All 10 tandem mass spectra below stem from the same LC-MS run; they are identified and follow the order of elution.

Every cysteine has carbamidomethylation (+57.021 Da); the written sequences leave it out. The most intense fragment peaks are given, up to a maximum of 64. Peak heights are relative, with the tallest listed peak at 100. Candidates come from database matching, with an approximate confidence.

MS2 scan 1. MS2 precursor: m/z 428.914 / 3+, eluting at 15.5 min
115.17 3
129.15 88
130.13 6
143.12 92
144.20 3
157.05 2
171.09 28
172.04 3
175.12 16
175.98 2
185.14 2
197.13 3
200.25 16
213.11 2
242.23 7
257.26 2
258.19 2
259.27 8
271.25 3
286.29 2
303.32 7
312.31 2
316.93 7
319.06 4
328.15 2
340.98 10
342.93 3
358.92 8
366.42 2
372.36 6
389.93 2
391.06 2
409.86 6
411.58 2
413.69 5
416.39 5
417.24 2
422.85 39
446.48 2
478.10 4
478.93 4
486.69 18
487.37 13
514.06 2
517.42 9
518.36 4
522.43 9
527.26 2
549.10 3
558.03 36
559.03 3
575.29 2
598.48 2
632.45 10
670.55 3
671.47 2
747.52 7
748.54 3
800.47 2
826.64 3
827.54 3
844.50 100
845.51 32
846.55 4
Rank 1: GLAAKPDDTIKR
Posterior probability: 99%
Chemical formula: C55H97N17O18
Monoisotopic mass: 1283.7197 Da
Intensity explained: 62%
Ion assignments: a2 at 143.12, b2 at 171.09, y1 at 175.12, b3 at 242.23, y4²⁺ at 259.27, y2 at 303.32, y3 at 416.39, y7²⁺ at 422.85, y8²⁺ at 486.69, y4 at 517.42, y9²⁺ at 522.43, y10²⁺ at 558.03, y5 at 632.45, y6 at 747.52, y6 isotope at 748.54, y7 at 844.50, y7 isotope at 845.51

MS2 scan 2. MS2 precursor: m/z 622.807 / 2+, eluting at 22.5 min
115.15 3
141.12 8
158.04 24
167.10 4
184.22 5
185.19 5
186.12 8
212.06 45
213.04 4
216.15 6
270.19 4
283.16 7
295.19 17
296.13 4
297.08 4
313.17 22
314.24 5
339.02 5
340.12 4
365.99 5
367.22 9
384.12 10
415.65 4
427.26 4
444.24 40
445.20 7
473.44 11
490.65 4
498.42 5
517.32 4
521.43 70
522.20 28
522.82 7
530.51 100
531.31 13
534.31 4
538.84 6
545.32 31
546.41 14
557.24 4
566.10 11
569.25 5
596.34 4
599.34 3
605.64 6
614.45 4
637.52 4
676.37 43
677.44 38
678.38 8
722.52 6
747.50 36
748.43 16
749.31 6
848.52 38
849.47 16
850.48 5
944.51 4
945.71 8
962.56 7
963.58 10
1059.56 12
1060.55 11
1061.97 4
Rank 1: NAPNTAMTPATR
Posterior probability: 99%
Chemical formula: C50H85N17O18S
Monoisotopic mass: 1243.5979 Da
Intensity explained: 57%
Ion assignments: a2 or y1-NH3 at 158.04, b2 at 186.12, b3 at 283.16, y4-NH3 at 427.26, y4 at 444.24, y4 isotope at 445.20, y10-H2O²⁺ at 521.43, y10²⁺ at 530.51, y5 at 545.32, y5 isotope at 546.41, y11²⁺ at 566.10, b6 at 569.25, y6 at 676.37, y7 at 747.50, y7 isotope at 748.43, y8 at 848.52, y8 isotope at 849.47, y9-H2O at 944.51, y9 at 962.56, y10 at 1059.56

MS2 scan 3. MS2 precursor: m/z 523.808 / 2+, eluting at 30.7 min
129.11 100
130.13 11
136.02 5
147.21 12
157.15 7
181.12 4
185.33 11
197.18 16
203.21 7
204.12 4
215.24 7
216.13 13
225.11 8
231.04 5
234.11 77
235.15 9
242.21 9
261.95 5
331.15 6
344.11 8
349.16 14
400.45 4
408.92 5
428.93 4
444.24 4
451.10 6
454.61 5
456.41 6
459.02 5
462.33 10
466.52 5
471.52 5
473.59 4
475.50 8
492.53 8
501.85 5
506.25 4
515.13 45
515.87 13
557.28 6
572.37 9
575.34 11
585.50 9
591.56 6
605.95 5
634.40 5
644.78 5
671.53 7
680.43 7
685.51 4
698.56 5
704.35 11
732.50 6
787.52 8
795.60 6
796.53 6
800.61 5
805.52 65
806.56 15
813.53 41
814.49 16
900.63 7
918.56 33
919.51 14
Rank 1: KLTEILDSK
Posterior probability: 99%
Chemical formula: C46H83N11O16
Monoisotopic mass: 1045.6019 Da
Intensity explained: 67%
Ion assignments: y1-H2O at 129.11, y1 at 147.21, y2-H2O at 216.13, b2-NH3 at 225.11, y2 at 234.11, b2 at 242.21, y3-H2O at 331.15, y3 at 349.16, y4 at 462.33, p-H2O²⁺ at 515.13, y5 at 575.34, b5 at 585.50, b6-H2O at 680.43, b6 at 698.56, y6 at 704.35, y7-H2O at 787.52, b7-H2O at 795.60, y7 at 805.52, y7 isotope at 806.56, b7 at 813.53, b7 isotope at 814.49, y8 at 918.56, y8 isotope at 919.51

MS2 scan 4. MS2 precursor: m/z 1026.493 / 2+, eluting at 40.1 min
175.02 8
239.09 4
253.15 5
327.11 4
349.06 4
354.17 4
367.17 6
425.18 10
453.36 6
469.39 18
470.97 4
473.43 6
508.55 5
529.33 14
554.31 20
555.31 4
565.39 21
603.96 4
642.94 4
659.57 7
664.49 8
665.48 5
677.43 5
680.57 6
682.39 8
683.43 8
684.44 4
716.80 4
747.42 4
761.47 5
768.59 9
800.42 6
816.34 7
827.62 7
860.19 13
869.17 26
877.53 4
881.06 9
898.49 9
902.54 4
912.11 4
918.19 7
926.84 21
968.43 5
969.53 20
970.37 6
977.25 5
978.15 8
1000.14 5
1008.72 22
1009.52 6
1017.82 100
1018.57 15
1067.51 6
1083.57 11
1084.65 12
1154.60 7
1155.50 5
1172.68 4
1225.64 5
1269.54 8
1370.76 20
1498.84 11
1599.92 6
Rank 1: SLDHTKTNADAAFDYVQR
Posterior probability: 99%
Chemical formula: C88H134N26O31
Monoisotopic mass: 2050.9708 Da
Intensity explained: 62%
Ion assignments: y1 at 175.02, a4 at 425.18, b4 at 453.36, b5 at 554.31, b5 isotope at 555.31, y4 at 565.39, b6-H2O at 664.49, y5 at 680.57, b6 at 682.39, y14²⁺ at 800.42, y6 at 827.62, y15-H2O²⁺ at 860.19, y15²⁺ at 869.17, y7 at 898.49, y16²⁺ at 926.84, b9 at 968.43, y8 at 969.53, y8 isotope at 970.37, p-H2O²⁺ at 1017.82, y9-NH3 at 1067.51, b10 at 1083.57, y9 at 1084.65, b11 at 1154.60, b12 at 1225.64, y11 at 1269.54, y12 at 1370.76, y13 at 1498.84, y14 at 1599.92

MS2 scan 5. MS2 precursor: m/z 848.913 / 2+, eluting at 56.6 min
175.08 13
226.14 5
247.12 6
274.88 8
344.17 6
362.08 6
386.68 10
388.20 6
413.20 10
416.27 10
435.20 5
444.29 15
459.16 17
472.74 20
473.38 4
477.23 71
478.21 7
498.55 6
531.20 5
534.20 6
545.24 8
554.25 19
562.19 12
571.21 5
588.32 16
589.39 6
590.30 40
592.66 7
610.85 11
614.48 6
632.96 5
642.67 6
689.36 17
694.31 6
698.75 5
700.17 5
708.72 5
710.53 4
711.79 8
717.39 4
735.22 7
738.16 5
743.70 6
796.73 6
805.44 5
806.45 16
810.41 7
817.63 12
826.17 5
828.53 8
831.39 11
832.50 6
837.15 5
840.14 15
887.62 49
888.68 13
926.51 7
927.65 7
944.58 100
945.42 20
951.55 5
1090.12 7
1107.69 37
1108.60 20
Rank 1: [-17.0265]-QYSDLYGPTTGDKIR
Posterior probability: 99%
Chemical formula: C75H113N19O26
Monoisotopic mass: 1695.8104 Da
Intensity explained: 72%
Ion assignments: y1 at 175.08, a2 at 247.12, b2 at 274.88, b3-H2O at 344.17, b3 at 362.08, y3 at 416.27, y8²⁺ at 444.29, b4-H2O at 459.16, y9²⁺ at 472.74, b4 at 477.23, b4 isotope at 478.21, y4 at 531.20, y10²⁺ at 554.25, a5 at 562.19, y5 at 588.32, y5 isotope at 589.39, b5 at 590.30, y11²⁺ at 610.85, y6 at 689.36, b6-H2O at 735.22, b7 at 810.41, p-H2O²⁺ at 840.14, y8 at 887.62, y8 isotope at 888.68, y9-H2O at 926.51, y9-NH3 at 927.65, y9 at 944.58, y9 isotope at 945.42, y10 at 1107.69, y10 isotope at 1108.60

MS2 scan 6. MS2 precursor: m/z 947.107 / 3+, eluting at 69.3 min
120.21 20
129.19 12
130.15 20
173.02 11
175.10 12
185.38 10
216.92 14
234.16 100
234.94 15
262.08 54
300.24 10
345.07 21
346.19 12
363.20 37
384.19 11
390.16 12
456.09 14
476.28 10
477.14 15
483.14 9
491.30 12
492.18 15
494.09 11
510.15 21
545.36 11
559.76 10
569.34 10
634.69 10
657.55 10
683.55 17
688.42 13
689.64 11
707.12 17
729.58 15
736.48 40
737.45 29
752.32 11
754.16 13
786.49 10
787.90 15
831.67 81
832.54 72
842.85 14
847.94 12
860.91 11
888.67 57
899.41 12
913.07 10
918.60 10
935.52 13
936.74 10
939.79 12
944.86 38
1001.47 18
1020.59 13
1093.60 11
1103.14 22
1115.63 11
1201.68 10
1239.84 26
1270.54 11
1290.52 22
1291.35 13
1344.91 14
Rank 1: NFTNCDSLLIGDQCGAHTVPYIESK
Posterior probability: 99%
Chemical formula: C121H187N33O42S2
Monoisotopic mass: 2838.2953 Da
Intensity explained: 37%
Ion assignments: F immonium at 120.21, y1-NH3 at 130.15, y2 at 234.16, b2 at 262.08, y3 or b3 at 363.20, y4 at 476.28, b4 at 477.14, y6 at 736.48, b6 at 752.32, y15²⁺ at 831.67, y17²⁺ at 944.86, y18²⁺ at 1001.47, y11 at 1201.68

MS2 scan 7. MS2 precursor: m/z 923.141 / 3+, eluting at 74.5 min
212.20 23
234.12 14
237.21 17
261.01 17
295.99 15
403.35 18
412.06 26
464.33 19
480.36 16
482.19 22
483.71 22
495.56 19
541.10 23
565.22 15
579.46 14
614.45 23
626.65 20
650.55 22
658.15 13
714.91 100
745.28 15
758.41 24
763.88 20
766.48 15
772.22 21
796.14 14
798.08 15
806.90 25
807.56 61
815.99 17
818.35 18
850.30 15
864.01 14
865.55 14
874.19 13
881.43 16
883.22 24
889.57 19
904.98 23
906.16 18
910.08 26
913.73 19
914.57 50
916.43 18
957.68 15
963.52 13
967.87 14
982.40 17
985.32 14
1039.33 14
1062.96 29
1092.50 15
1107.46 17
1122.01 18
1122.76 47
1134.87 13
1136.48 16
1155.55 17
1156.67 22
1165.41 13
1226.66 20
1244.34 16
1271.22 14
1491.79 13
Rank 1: NPAELPHRELGVDIALECTGIFTSK
Posterior probability: 90%
Chemical formula: C121H195N33O39S
Monoisotopic mass: 2766.4011 Da
Intensity explained: 24%
Ion assignments: b2 at 212.20, y2 at 234.12, b4 at 412.06, y4-H2O at 464.33, y4 at 482.19, b10²⁺ at 579.46, b13²⁺ at 714.91, b15²⁺ at 806.90, y8 at 913.73, y20²⁺ at 1122.01, y10 at 1155.55, y11 at 1226.66

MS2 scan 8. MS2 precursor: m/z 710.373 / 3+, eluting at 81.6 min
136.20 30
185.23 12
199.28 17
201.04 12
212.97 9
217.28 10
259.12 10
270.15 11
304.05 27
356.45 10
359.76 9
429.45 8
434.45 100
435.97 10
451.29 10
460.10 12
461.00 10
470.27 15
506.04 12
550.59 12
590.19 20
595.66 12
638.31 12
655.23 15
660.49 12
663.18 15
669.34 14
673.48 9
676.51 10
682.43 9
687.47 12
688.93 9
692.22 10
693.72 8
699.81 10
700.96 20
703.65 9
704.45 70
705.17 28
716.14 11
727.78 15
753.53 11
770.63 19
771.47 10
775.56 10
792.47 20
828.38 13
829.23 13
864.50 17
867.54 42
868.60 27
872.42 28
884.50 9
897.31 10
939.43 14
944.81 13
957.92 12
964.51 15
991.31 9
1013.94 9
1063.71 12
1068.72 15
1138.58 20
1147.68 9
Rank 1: FGVIADPQYAEAPPNLTLGR
Posterior probability: 90%
Chemical formula: C97H149N25O29
Monoisotopic mass: 2128.0953 Da
Intensity explained: 34%
Ion assignments: Y immonium at 136.20, b3 at 304.05, y8²⁺ at 434.45, y6 at 673.48, p-H2O³⁺ at 704.45, b8 at 828.38, y8 at 867.54, y8 isotope at 868.60, b9 or y19²⁺ at 991.31, y11 at 1138.58

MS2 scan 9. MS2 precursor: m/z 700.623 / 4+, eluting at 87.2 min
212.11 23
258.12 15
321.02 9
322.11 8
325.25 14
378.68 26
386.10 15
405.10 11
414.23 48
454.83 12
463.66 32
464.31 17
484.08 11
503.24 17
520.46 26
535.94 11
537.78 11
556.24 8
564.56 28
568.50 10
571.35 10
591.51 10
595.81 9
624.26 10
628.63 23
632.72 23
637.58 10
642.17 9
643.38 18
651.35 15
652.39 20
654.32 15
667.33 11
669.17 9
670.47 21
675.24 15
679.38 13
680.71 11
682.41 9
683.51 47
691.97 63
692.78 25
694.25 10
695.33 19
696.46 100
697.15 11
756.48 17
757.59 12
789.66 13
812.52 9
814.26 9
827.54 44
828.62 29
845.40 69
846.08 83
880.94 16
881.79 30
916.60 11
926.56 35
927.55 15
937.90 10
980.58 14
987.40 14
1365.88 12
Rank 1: HGFTSLLAVIAPNLPCKPNTLM[+15.9949]FNK
Posterior probability: 90%
Chemical formula: C127H203N33O34S2
Monoisotopic mass: 2798.4612 Da
Intensity explained: 45%
Ion assignments: b7²⁺ at 378.68, b8²⁺ at 414.23, b9²⁺ at 463.66, b10²⁺ at 520.46, b6 at 643.38, y5-NH3 at 651.35, y18³⁺ at 682.41, y11²⁺ at 683.51, p-H2O⁴⁺ at 696.46, b7 at 756.48, b8 at 827.54, b8 isotope at 828.62, y14²⁺ at 845.40, y15²⁺ at 880.94, b9 at 926.56, b9 isotope at 927.55, y16²⁺ at 937.90, y8 at 980.58, y17²⁺ at 987.40, y11 at 1365.88

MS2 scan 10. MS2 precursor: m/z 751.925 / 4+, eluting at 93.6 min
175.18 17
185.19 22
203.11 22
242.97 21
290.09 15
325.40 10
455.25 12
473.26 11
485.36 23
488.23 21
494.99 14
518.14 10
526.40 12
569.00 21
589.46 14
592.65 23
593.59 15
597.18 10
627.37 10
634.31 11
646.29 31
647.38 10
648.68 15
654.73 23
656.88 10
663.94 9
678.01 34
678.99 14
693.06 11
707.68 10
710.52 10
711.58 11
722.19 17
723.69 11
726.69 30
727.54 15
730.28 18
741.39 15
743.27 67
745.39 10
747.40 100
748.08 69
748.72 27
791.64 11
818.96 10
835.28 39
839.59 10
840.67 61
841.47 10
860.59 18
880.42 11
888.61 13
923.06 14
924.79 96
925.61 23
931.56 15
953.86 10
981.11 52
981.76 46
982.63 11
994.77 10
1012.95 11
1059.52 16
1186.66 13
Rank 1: LVAELKDKAPAFAPIDPALIALTGAVEDR
Posterior probability: 98%
Chemical formula: C137H226N34O41
Monoisotopic mass: 3003.6645 Da
Intensity explained: 40%
Ion assignments: y1 at 175.18, a2 at 185.19, y2 at 290.09, y4 at 518.14, b5 at 526.40, b11²⁺ at 569.00, y5 at 589.46, y6 at 646.29, y6 isotope at 647.38, b13²⁺ at 678.01, b14²⁺ at 726.69, y7 at 747.40, b16²⁺ at 840.67, y8 at 860.59, b18²⁺ at 924.79, y9 at 931.56, b19²⁺ at 981.11

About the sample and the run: The sample material stems from Methylorubrum extorquens PA1. The sample: strain: PA1; material: bacterial cells; setting: in planta (Arabidopsis thaliana phyllosphere). The proteins underwent trypsin digestion. Fragment spectra were generated by HCD and measured on Orbitrap Fusion. Low-resolution MS/MS; allow 0.5 m/z on fragment masses.